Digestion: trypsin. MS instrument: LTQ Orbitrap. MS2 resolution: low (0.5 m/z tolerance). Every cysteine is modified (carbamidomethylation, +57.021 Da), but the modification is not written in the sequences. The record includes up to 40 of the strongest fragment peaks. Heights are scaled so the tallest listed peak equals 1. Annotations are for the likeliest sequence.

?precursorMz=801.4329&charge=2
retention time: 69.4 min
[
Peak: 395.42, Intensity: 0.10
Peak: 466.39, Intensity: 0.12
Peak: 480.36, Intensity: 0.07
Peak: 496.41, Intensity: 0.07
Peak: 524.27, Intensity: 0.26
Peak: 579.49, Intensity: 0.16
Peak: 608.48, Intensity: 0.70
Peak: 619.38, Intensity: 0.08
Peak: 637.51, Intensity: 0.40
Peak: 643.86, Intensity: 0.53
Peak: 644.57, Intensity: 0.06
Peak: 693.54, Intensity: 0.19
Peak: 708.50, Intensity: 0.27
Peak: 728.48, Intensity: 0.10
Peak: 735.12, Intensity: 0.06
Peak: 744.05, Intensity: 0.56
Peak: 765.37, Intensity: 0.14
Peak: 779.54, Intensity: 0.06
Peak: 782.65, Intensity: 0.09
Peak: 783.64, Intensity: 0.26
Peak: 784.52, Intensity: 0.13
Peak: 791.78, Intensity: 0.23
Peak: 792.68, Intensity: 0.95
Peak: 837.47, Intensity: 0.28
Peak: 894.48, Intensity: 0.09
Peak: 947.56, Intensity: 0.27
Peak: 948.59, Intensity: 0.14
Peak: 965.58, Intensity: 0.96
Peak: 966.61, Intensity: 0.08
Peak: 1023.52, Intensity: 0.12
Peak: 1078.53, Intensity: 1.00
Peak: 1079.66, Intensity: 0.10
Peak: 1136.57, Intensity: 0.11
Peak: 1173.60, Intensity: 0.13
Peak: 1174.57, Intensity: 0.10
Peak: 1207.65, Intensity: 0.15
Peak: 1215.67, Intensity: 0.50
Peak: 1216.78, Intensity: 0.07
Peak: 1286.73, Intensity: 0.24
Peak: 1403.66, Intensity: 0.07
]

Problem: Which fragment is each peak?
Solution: y3 = 395.42 | y4 = 466.39 | y5 = 579.49 | y6 = 708.50 | y7 = 837.47 | y8 = 965.58 | y9 = 1078.53 | y10 = 1215.67 | y10(2+) = 608.48 | y11 = 1286.73 | y11(2+) = 643.86 | y12(2+) = 693.54 | y13(2+) = 744.05 | b5 = 524.27 | b6 = 637.51 | b7 = 765.37 | b8 = 894.48 | b9 = 1023.52 | b10 = 1136.57 | b11 = 1207.65 | y8-18 = 947.56 | y13-18(2+) = 735.12 | b6-18 = 619.38 | b13-18 = 1403.66 | a5 = 496.41 | p-18(2+) = 792.68 | y8+i = 966.61 | y9+i = 1079.66 | y10+i = 1216.78

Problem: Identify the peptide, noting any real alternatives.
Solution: DTVAHIQEELATLR(+6) [99%]

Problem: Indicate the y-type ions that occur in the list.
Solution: y3, y4, y5, y6, y7, y8, y9, y10, y11, y12 and y13.

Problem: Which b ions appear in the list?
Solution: b5, b6, b7, b8, b9, b10 and b11.

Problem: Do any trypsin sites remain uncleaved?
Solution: Missed sites: 0.